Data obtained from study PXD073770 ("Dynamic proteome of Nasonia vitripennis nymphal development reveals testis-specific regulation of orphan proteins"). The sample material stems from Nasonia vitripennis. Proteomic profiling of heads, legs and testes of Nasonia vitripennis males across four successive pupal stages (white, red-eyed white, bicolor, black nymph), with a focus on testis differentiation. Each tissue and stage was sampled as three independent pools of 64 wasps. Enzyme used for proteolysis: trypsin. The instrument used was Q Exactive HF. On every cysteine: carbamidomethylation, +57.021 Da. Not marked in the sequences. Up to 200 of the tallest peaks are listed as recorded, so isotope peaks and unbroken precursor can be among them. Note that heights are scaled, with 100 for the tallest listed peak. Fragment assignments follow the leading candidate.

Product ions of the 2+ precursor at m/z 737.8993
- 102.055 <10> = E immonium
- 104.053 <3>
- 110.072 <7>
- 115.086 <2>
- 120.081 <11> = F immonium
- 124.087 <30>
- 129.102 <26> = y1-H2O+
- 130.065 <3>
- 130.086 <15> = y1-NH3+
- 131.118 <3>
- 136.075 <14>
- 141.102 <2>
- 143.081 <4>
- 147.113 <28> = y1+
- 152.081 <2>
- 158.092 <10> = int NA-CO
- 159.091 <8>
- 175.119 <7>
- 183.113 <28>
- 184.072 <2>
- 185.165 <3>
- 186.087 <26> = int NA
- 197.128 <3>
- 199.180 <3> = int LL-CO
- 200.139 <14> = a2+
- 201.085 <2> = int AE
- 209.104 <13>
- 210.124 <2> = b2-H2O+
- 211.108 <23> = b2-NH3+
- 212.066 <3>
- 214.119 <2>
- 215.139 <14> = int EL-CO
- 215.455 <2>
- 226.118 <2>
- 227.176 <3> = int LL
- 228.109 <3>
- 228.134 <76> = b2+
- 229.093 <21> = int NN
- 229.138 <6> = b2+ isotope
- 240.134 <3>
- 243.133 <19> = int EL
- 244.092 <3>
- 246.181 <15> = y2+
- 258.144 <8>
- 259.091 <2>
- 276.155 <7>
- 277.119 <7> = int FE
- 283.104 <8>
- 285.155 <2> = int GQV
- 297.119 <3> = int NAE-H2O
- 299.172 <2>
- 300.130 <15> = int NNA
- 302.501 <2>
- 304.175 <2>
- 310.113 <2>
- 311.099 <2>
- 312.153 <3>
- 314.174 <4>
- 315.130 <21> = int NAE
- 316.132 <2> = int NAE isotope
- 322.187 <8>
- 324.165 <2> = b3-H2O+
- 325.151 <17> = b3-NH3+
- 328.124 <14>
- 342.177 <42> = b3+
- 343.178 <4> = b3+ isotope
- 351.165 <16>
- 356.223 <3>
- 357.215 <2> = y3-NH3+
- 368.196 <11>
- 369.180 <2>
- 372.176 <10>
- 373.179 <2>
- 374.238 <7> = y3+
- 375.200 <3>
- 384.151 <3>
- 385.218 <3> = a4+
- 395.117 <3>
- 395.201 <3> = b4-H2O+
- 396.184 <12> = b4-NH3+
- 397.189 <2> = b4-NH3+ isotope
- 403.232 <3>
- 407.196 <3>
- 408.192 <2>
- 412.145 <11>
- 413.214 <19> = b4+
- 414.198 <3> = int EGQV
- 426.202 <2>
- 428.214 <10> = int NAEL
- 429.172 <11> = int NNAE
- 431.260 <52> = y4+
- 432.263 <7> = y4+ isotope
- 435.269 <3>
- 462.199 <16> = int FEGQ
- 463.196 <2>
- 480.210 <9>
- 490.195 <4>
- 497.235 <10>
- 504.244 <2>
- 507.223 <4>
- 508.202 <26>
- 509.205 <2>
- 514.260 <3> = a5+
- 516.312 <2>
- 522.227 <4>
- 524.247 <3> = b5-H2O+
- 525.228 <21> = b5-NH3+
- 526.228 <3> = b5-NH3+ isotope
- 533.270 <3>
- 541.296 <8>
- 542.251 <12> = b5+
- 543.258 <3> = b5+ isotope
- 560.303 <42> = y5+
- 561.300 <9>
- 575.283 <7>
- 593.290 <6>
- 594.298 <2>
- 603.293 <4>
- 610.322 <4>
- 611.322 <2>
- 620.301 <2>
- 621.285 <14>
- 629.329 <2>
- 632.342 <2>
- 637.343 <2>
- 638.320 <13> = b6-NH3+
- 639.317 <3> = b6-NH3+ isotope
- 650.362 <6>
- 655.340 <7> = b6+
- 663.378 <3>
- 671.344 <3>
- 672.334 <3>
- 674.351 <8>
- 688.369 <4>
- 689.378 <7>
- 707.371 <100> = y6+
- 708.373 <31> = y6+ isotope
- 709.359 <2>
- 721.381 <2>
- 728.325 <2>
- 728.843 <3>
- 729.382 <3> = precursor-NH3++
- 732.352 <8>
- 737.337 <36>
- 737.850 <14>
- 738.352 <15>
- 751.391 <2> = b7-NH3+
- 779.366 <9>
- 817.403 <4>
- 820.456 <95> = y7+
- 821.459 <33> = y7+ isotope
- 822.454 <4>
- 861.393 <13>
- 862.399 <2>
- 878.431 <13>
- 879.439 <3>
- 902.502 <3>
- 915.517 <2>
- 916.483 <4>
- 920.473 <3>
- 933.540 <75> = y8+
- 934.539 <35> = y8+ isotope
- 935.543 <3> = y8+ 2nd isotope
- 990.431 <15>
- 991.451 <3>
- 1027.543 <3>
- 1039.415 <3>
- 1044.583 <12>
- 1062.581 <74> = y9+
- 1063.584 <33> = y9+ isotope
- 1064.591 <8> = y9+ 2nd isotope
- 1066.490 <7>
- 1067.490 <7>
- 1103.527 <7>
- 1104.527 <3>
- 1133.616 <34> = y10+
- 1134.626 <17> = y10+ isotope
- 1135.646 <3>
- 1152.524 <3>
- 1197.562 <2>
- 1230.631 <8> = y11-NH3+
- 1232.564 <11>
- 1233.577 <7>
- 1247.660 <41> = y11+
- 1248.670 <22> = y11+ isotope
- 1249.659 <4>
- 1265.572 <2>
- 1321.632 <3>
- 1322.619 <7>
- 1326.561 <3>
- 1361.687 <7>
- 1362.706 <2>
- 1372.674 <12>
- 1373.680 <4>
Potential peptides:
- LNNAELLFEGQVK	0.99
Precursor mass error: +0.9 ppm
Explained intensity: 64%
Bonds covered: 11 of 12
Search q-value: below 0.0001
Protein: Strictosidine synthase conserved region domain-containing protein (100118395, A0A7M7G615)
Species: Nasonia vitripennis
Precursor neutral mass: 1473.784 Da
Stretches of unproven order: L1-N2
Probable co-eluting peptide: LGEHNIDVLEGNEQFINAAK (3+), giving y4+ 403.232, y5+ 516.312, y6+ 663.378, b7+ 779.366, b8+ 878.431